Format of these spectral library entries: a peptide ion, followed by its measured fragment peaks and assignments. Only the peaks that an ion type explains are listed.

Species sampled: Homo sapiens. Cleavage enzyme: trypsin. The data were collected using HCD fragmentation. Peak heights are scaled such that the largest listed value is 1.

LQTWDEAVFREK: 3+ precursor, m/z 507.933
101.072 0.12 (Imm-Q)
102.056 0.14 (Imm-E)
120.082 1.00 (Imm-F)
129.103 0.71 (y1-H2O)
130.087 0.30 (y1-NH3)
147.114 0.53 (y1)
159.092 0.47 (Imm-W)
225.124 0.37 (b2-NH3)
242.151 0.45 (b2)
258.146 0.07 (y2-H2O)
316.115 0.15 (internal DEA)
339.702 0.08 (y5++)
375.224 0.08 (y6++)
403.165 0.13 (internal TWD)
430.738 0.12 (y7-H2O++)
439.741 0.10 (y7++)
497.254 0.13 (y8++)
579.331 0.67 (y4)
581.286 0.52 (y9-H2O++)
590.296 0.20 (y9++)
640.820 0.35 (y10++)
641.323 0.41 (y10++ 13C)
661.373 0.45 (y5-NH3)
678.401 0.47 (y5)
695.843 0.11 (y11-H2O++)
696.342 0.46 (y11-NH3++)
749.435 0.42 (y6)
878.476 0.39 (y7)
993.505 0.65 (y8)
Match probability: 0.99

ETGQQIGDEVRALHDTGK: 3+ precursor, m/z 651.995
101.072 0.24 (Imm-Q)
102.056 0.15 (a1)
110.072 0.55 (Imm-H)
129.103 1.00 (y1-H2O)
130.087 0.40 (y1-NH3)
143.119 0.26 (internal IG-CO)
147.113 0.71 (y1)
159.078 0.05 (internal TG)
171.114 0.12 (internal IG)
186.088 0.35 (internal GQ)
187.108 0.26 (y2-NH3)
203.103 0.23 (a2)
204.136 0.21 (y2)
213.088 0.22 (b2-H2O)
217.083 0.11 (internal DT)
231.098 0.24 (b2)
269.125 0.06 (internal TGQ-H2O)
287.136 0.28 (internal TGQ)
305.183 0.57 (y3)
314.146 0.07 (internal GQQ)
398.168 0.22 (b4-H2O)
420.212 0.13 (y4)
498.783 0.14 (y9++)
526.228 0.26 (b5-H2O)
557.272 0.07 (y5)
563.306 0.21 (y10++)
640.326 0.18 (y12-H2O++)
649.331 0.98 (y12++)
705.871 0.46 (y13++)
706.374 0.47 (y13++ 13C)
741.393 0.07 (y7)
761.390 0.44 (y14-NH3++)
769.899 0.24 (y14++)
816.894 0.06 (b15-NH3++)
853.938 0.06 (y16-NH3++)
862.446 0.21 (y16++)
Match probability: 0.99

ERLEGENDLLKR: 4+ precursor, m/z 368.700
112.088 0.08 (Imm-R-NH3)
158.094 0.02 (y1-NH3)
159.077 0.15 (internal EG-CO)
169.061 0.07 (internal EG-H2O)
175.120 0.51 (y1)
187.072 0.14 (internal EG)
208.652 0.03 (y3++)
230.078 0.07 (internal ND)
265.195 0.10 (y4++)
268.142 1.00 (b2-H2O)
269.122 0.24 (b2-NH3)
286.152 0.29 (b2)
286.186 0.04 (y2-NH3)
303.215 0.29 (y2)
322.710 0.12 (y5++)
343.162 0.04 (internal NDL)
379.731 0.34 (y6++)
381.226 0.62 (b3-H2O)
416.300 0.36 (y3)
435.247 0.38 (y7-H2O++)
444.256 0.08 (y7++)
448.254 0.04 (y11+++)
472.763 0.35 (y8++)
510.268 0.13 (b4-H2O)
528.279 0.22 (b4)
529.384 0.34 (y4)
567.290 0.08 (b5-H2O)
585.303 0.05 (b5)
644.415 0.23 (y5)
741.435 0.07 (y6-NH3)
758.455 0.21 (y6)
Match probability: 0.90

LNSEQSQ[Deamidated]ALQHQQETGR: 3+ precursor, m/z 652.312
101.071 0.14 (Imm-Q)
102.055 0.09 (Imm-E)
110.072 0.11 (Imm-H)
174.087 0.10 (internal NS-CO)
175.119 0.12 (y1)
189.087 0.08 (internal SE-CO)
199.071 0.07 (internal SE-H2O)
200.139 0.16 (a2)
201.087 0.08 (internal Q[Deamidated]A)
202.082 0.17 (internal NS)
211.108 0.36 (b2-NH3)
217.082 0.16 (internal SE)
228.134 0.58 (b2)
232.140 0.12 (y2)
242.150 0.07 (internal LQ)
288.118 0.10 (internal SQ[Deamidated]A)
297.156 0.08 (b3-H2O)
298.140 0.06 (b3-NH3)
315.167 0.13 (b3)
327.131 0.06 (internal SEQ-H2O)
331.125 0.06 (internal NSE)
333.189 0.17 (y3)
345.140 0.11 (internal SEQ)
428.207 0.18 (y7++)
462.231 0.11 (y4)
483.232 0.06 (y8-H2O++)
483.725 0.10 (y8-NH3++)
548.778 0.12 (y9++)
584.297 0.27 (y10++)
590.290 0.20 (y5)
640.308 0.10 (y11-NH3++)
646.309 0.07 (prec-H2O+++)
648.818 0.20 (y11++)
683.826 0.08 (y12-NH3++)
692.334 0.74 (y12++)
701.321 0.10 (y6-NH3)
718.348 0.31 (y6)
738.847 0.05 (b13-NH3++)
739.344 0.06 (b13-NH3++ 13C)
747.357 0.21 (b13++)
747.852 0.53 (y13-NH3++)
756.364 0.31 (y13++)
811.882 0.13 (b14++)
820.886 0.26 (y14++)
855.406 0.64 (y7)
855.892 0.16 (y15-NH3++)
864.401 1.00 (y15++)
912.419 0.05 (y16-H2O++)
912.911 0.22 (y16-NH3++)
921.423 0.30 (y16++)
966.447 0.07 (y8-NH3)
983.467 0.32 (y8)
1096.552 0.17 (y9)
1167.591 0.19 (y10)
1296.630 0.06 (y11)
1383.666 0.10 (y12)
Match probability: 0.99